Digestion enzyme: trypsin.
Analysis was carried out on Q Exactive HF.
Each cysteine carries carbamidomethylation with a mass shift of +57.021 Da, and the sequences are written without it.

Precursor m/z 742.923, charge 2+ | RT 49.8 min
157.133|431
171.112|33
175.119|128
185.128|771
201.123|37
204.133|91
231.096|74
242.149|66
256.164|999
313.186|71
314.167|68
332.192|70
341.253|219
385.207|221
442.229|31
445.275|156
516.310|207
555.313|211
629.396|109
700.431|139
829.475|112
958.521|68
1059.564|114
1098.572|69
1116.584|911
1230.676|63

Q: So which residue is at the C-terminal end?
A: K = lysine.

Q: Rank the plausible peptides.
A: LAAIGTEEALALQGK
Estimated probability: 99%
Other candidates: n/a

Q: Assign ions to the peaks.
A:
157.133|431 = a(2)
171.112|33 = IG internal
175.119|128 = unknown
185.128|771 = b(2)
201.123|37 = unknown
204.133|91 = y(2)
231.096|74 = TE internal
242.149|66 = LQ internal
256.164|999 = b(3)
313.186|71 = ALQ internal
314.167|68 = EAL internal
332.192|70 = y(3)
341.253|219 = unknown
385.207|221 = EALA internal
442.229|31 = unknown
445.275|156 = y(4)
516.310|207 = y(5)
555.313|211 = unknown
629.396|109 = y(6)
700.431|139 = y(7)
829.475|112 = y(8)
958.521|68 = y(9)
1059.564|114 = y(10)
1098.572|69 = y(11)-H2O
1116.584|911 = y(11)
1230.676|63 = unknown

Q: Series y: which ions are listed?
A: y2, y3, y4, y5, y6, y7, y8, y9, y10 and y11.

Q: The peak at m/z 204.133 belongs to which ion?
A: For m/z 204.133, the assignment is y(2): the last 2 residues (GK), charge 1+.

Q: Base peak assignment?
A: The ion observed at m/z 256.164 is b(3). It represents the first 3 residues (LAA), charge 1+.